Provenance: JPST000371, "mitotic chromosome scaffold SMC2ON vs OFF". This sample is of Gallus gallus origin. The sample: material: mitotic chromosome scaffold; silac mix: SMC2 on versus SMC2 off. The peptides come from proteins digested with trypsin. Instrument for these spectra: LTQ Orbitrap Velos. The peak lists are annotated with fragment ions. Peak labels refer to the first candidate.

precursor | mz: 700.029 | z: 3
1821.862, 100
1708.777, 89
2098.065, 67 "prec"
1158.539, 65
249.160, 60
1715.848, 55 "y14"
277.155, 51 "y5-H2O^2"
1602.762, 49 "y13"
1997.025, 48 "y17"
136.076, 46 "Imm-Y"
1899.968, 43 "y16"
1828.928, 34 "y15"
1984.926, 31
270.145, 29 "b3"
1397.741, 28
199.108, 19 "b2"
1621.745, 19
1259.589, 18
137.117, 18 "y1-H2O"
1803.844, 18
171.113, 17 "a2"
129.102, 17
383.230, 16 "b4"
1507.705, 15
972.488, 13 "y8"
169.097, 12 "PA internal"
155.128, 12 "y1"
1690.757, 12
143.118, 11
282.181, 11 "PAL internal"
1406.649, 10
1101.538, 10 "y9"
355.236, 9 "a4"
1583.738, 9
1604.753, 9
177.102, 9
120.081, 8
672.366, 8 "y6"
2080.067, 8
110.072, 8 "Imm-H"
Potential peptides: {"TPALISDYK[Label:13C(6)15N(2)]EYHTDTTVK[Label:13C(6)15N(2)]": "firm"}
PTMs: a heavy SILAC label on K9 and a heavy SILAC label on K18
Calculated monoisotopic mass: 2097.0601 Da
Bonds covered: 9 of 17
Protein match: DNA topoisomerase 2-beta (TOP2B, O42131)
Location: 976-993
Measured neutral mass: 2097.065 Da
Order taken from the database: S6-K9, Y11-H12, T13-V17